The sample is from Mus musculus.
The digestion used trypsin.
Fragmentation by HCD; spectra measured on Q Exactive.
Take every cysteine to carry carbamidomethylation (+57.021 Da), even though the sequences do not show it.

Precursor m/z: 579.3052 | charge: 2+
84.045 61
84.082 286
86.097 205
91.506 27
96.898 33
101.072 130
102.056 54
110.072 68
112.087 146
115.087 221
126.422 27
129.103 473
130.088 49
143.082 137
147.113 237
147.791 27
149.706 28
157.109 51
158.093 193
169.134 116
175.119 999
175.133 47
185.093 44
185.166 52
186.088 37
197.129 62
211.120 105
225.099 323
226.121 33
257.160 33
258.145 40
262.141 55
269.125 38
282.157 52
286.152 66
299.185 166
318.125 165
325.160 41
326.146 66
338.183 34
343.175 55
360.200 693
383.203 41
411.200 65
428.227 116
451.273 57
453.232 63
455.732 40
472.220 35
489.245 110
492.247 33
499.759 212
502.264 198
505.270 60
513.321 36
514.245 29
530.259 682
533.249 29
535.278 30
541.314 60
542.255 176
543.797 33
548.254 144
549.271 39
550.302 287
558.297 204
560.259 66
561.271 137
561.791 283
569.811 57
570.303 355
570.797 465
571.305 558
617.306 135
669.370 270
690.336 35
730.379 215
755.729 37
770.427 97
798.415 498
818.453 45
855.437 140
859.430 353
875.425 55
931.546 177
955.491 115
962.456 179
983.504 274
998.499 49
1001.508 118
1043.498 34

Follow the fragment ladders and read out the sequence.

The precursor m/z of 579.3052 at charge 2+ translates to a neutral mass of 1156.596 Da.

y ladder from the C-terminus, baseline water + proton = 19.018:
y1 175.119: +156.101 = R
y3 360.200: +185.081 = a gap, perhaps A + N, or G + Q
y4 489.245: +129.045 = E
y5 617.306: +128.061 = Q
y6 730.379: +113.073 = L/I
y7 859.430: +129.051 = E
MH+ - last y ion: 298.17 = an open gap

In the b series, reading runs from the N-terminus and begins at a proton (1.007):
b2 143.082: +142.075 = perhaps A + A
b3 299.185: +156.103 = R
b4 428.227: +129.042 = E
b5 541.314: +113.087 = L/I
b6 669.370: +128.056 = Q
b7 798.415: +129.045 = E
b8 855.437: +57.022 = G
b9 983.504: +128.067 = Q
MH+ less water exceeds the last b ion by 156.09, corresponding to R

So far the sequence reads <142.075>RELQEGQR, with masses in place of the unread parts. Any L could be I.

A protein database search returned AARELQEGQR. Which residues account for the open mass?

AA weighs 142.074, for the gap of 142.075.
Peptide mass: 1156.595 Da (calculated).

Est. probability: 99%
Matched peaks: 175.12 y1 | 360.20 y3 | 489.25 y4 | 617.31 y5 | 730.38 y6 | 859.43 y7 | 543.80 y9^2 | 143.08 b2 | 299.19 b3 | 428.23 b4 | 541.31 b5 | 669.37 b6 | 798.42 b7 | 855.44 b8 | 983.50 b9 | 492.25 b9^2 | 157.11 y1-18 | 158.09 y1-17 | 286.15 y2-17 | 343.18 y3-17 | 472.22 y4-17 | 998.50 y8-17 | 499.76 y8-17^2 | 535.28 y9-17^2 | 282.16 b3-17 | 411.20 b4-17 | 115.09 a2 | 570.30 prec-18^2 | 570.80 prec-17^2 | 186.09 GQ internal | 84.05 Imm-E-18 | 86.10 Imm-L/I | 101.07 Imm-Q | 102.06 Imm-E | 112.09 Imm-R-17